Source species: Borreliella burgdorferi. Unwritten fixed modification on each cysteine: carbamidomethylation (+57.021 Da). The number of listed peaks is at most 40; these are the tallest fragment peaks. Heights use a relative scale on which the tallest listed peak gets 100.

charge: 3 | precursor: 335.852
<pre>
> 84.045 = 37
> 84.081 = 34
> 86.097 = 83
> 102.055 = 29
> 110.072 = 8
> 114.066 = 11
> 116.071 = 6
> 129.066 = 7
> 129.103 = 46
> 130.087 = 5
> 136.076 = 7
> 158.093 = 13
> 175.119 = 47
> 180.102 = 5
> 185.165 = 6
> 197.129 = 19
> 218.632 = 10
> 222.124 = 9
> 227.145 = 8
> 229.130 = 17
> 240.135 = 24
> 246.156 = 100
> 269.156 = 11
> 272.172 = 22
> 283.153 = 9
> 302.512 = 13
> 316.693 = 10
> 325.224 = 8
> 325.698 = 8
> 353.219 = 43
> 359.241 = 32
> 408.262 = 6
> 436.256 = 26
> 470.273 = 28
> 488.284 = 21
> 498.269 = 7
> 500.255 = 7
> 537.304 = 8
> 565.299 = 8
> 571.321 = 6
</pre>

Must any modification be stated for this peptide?
Yes. Modification(s): oxidation on M4.

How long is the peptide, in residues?
A total of 8 residues.

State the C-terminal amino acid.
Arginine, R.

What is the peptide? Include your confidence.
EKLM[+15.9949]EIAR
Est. probability: 99%

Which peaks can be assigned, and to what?
y2 = 246.156 | imm(L/I) = 86.097 | y1 = 175.119 | b3-H2O = 353.219 | imm(E-H2O) = 84.045 | imm(K-NH3) = 84.081 | y3 = 359.241 | a1 = 102.055 | y4-H2O = 470.273 | b2-H2O = 240.135 | y4 = 488.284 | y2-NH3 = 229.130 | y1-NH3 = 158.093 | b4-H2O = 500.255 | y5-CH4SO = 571.321

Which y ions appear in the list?
y1, y2, y3 and y4.

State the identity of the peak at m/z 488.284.
The peak at m/z 488.284 is y4: the last 4 residues (EIAR), charge 1+.

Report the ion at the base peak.
The ion y2 gives the peak at m/z 246.156; it corresponds to the last 2 residues (AR), charge 1+.